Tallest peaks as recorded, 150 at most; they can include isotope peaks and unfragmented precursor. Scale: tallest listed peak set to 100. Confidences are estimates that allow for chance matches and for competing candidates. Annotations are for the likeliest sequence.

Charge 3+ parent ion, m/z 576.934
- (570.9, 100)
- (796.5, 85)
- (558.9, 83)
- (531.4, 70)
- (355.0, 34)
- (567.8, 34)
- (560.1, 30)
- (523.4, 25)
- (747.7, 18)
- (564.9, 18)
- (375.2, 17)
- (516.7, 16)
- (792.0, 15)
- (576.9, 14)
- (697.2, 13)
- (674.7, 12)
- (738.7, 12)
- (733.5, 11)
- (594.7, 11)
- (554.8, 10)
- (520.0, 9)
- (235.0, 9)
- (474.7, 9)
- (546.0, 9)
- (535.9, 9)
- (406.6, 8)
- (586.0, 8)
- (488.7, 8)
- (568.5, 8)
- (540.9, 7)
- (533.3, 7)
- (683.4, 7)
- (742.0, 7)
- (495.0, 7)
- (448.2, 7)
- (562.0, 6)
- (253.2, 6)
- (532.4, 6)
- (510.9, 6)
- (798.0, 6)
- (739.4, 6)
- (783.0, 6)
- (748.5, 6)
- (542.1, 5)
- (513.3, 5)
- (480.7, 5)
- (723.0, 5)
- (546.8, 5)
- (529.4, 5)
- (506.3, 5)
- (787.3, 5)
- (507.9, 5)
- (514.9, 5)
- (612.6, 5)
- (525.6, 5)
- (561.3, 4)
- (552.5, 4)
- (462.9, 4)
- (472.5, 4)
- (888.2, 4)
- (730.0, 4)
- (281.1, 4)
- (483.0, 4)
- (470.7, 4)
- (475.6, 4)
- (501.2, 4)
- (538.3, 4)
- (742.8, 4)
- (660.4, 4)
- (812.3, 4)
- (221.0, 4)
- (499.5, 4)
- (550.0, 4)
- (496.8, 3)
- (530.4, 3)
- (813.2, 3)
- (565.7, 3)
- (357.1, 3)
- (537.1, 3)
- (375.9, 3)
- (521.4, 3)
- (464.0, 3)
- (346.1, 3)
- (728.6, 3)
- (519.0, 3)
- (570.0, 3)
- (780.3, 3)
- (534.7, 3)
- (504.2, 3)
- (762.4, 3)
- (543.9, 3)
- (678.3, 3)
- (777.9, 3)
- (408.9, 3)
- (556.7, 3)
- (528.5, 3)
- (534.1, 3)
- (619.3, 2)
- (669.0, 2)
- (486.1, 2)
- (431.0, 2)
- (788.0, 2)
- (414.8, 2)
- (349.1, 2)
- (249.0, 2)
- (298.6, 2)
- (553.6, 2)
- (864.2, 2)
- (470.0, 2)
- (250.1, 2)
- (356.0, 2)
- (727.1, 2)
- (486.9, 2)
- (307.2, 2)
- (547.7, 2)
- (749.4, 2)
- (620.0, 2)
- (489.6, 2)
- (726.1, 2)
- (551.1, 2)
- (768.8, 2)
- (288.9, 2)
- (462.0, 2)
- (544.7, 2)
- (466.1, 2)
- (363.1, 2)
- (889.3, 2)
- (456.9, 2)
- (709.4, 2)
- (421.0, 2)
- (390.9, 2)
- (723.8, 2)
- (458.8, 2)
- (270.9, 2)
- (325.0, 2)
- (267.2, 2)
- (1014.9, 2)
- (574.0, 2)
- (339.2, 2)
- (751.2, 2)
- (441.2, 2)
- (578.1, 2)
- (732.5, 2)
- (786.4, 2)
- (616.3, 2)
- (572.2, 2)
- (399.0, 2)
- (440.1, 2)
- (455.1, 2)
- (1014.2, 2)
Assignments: 235.0 b2, 406.6 y7++, 516.7 b8++, 531.4 y13+++, 570.9 prec-H2O+++, 674.7 y11-NH3++ or y11-H2O++, 697.2 y6, 738.7 y12-H2O++, 747.7 y12++, 780.3 b6, 792.0 b13++, 796.5 y13++, 812.3 y7
Best hit: HPEQC(cam)QHDHSVQVK [99%]
Modifications: carbamidomethylation on C5 | Bond coverage: 6 of 13 | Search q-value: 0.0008 | From protein: Zinc uptake regulation protein (zur, P0AC51) | Precursor neutral mass: 1727.780 Da | Stretches of unproven order: E3-Q6, H9-V13

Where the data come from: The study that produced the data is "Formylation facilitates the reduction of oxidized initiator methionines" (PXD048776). Organism of origin: Escherichia coli. The sample: method: C18 nanoLC, Orbitrap Fusion Lumos, positive mode, DDA CID. Digested with trypsin. Precursor fragmentation: CID. Fragments were measured at unit resolution, so match them within 0.5 m/z.